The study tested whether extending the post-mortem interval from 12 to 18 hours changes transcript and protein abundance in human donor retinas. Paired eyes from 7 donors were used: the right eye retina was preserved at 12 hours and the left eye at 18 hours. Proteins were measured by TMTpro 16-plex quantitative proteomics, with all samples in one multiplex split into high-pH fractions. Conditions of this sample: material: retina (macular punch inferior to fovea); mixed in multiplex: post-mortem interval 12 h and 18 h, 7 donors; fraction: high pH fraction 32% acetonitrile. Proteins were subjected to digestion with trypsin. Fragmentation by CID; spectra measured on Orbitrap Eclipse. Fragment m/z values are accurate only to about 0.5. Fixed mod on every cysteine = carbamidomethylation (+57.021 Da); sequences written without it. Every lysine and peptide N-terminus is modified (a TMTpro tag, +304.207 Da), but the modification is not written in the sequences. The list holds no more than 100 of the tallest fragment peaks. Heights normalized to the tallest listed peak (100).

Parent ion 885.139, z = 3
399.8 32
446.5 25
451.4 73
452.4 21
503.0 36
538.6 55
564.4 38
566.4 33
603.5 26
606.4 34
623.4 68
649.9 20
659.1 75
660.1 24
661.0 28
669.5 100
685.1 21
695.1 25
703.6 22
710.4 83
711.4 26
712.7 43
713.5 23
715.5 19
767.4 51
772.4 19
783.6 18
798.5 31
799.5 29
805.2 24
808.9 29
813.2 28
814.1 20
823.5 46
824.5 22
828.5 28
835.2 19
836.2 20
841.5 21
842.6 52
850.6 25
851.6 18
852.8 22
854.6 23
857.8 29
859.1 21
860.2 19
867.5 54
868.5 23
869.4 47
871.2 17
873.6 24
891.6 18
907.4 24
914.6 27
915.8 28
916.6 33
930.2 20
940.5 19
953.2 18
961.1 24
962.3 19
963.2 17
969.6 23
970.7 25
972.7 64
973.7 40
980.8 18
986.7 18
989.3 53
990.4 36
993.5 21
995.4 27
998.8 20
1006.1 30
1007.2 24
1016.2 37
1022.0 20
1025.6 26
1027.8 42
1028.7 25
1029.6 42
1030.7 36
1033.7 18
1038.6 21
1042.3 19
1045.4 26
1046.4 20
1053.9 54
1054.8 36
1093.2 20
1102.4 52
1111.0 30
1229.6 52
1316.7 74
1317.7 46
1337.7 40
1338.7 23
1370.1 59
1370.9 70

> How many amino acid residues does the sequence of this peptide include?
It has 19 residues.

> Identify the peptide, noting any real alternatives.
YDAIFDSLSPVNGFLSGDK
Est. probability: 99%

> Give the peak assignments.
y10^2 = 669.5, y4 = 710.4, b9^2 = 659.1, b9 = 1316.7, y1 = 451.4, y3 = 623.4, b15^2 = 972.7, b18^2 = 1102.4, b8 = 1229.6, b13^2 = 842.6, b4 = 767.4, b9 iso1 = 1317.7, y5 = 823.5, y11^2 = 712.7, b6 = 1029.6, y10 = 1337.7, b16^2 = 1016.2, y2 = 566.4, y13^2 = 813.2, b5 = 914.6, y4 iso1 = 711.4, y6 = 970.7, y10 iso1 = 1338.7, y5 iso1 = 824.5, y1 iso1 = 452.4

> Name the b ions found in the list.
b4, b5, b6, b8, b9, b13, b15, b16 and b18.